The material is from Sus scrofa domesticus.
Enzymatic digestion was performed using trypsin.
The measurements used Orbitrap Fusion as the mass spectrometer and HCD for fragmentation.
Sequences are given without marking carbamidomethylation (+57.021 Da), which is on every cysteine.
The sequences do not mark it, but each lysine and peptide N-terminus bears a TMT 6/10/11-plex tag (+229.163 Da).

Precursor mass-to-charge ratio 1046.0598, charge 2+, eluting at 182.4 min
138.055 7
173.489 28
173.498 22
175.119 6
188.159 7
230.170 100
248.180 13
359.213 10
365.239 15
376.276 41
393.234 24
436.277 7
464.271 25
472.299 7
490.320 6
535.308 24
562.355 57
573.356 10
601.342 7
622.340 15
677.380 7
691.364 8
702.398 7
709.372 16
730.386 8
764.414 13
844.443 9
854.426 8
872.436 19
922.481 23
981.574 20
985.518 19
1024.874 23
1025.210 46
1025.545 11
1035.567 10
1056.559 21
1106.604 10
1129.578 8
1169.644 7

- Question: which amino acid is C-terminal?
  It is lysine (K).

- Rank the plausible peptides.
  1. YAASSYLALSASDWK, confident

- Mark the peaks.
  230.170 -> whole tag, 365.239 -> a(1), 376.276 -> y(1), 393.234 -> b(1), 436.277 -> a(2), 464.271 -> b(2), 535.308 -> b(3), 562.355 -> y(2), 601.342 -> y(9)-H2O++, 622.340 -> b(4), 677.380 -> y(3), 691.364 -> b(5)-H2O, 709.372 -> b(5), 764.414 -> y(4), 844.443 -> a(6), 854.426 -> b(6)-H2O, 872.436 -> b(6), 922.481 -> y(6), 985.518 -> b(7), 1035.567 -> y(7), 1056.559 -> b(8), 1106.604 -> y(8), 1169.644 -> b(9)